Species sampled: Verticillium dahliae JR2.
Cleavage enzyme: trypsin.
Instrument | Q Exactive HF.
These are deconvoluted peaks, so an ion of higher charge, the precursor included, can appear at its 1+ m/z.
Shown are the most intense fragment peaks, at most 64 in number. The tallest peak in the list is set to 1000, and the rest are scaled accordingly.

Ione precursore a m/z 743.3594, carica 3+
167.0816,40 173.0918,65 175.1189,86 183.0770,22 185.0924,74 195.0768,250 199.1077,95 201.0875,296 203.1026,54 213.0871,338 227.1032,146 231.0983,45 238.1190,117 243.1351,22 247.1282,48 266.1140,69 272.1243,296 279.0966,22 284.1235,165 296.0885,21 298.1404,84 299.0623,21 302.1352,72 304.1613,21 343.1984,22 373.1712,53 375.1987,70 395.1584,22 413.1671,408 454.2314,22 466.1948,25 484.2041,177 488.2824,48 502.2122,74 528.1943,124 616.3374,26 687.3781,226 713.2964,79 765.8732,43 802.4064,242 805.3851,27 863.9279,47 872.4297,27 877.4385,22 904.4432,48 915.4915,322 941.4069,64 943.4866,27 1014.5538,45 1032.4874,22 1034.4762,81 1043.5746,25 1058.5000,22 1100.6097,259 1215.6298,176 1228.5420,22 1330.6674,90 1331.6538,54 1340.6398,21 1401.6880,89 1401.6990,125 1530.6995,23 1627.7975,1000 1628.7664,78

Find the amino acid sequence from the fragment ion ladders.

Taking the precursor at m/z 743.3594 with its charge of 3+, we get a neutral mass of 2227.056 Da.

From the C-terminus, the y series, with water plus one proton (19.018) as its origin:
y1 175.1189: +156.1011 = R
y2 304.1613: +129.0424 = E
y3 375.1987: +71.0374 = A
y4 488.2824: +113.0837 = L/I
y5 616.3374: +128.0550 = Q
y6 687.3781: +71.0407 = A
y7 802.4064: +115.0283 = D
y8 915.4915: +113.0851 = L/I
y9 1043.5746: +128.0831 = K
y10 1100.6097: +57.0351 = G
y11 1215.6298: +115.0201 = D
y12 1330.6674: +115.0376 = D
y13 1401.6990: +71.0316 = A
y15 1627.7975: +226.0985 = a gap that may be E + P (this step gives no order)
Going from the last y ion to the whole peptide (MH+): 600.27 = a gap that this step does not resolve

b ions, from the N-terminus, starting at a proton (1.007):
b2 231.0983: +230.0910 = a gap that may be E + T, or M + V (this step gives no order)
b3 302.1352: +71.0369 = A
b5 502.2122: +200.0770 = a gap that may be A + E (this step gives no order)

Across the two ladders, b 502.2122 to the complement of y 1627.7975: 99.06 = V

From these steps alone: (230.0910 Da)A(200.0770 Da)V(226.0985 Da)ADDGKLDAQLAER. Leu and Ile weigh the same, so both are written L.

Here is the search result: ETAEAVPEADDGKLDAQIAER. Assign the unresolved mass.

ET weighs 230.090, for the gap of 230.0910.
EA weighs 200.080, for the gap of 200.0770.
PE weighs 226.095, for the gap of 226.0985.
The whole peptide comes to 2227.060 Da, against 2227.056 measured.

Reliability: 0.99
Fragment assignments: 173.09: int(TA), 175.12: y1, 183.08: int(AE-H2O), 199.11: int(PE-CO), 201.09: int(AE), 203.10: a2, 213.09: b2-H2O, 227.10: int(PE), 231.10: b2, 272.12: int(AEA), 284.12: b3-H2O, 298.14: int(PEA), 302.14: b3, 304.16: y2, 373.17: int(TAEA), 375.20: y3, 413.17: b4-H2O, 484.20: b5-H2O, 488.28: y4, 502.21: b5, 528.19: int(PEADD), 616.34: y5, 687.38: y6, 765.87: y14^2, 802.41: y7, 805.39: y15-H2O^2, 863.93: y16^2, 915.49: y8, 1043.57: y9, 1100.61: y10, 1215.63: y11, 1330.67: y12, 1401.70: y13, 1627.80: y15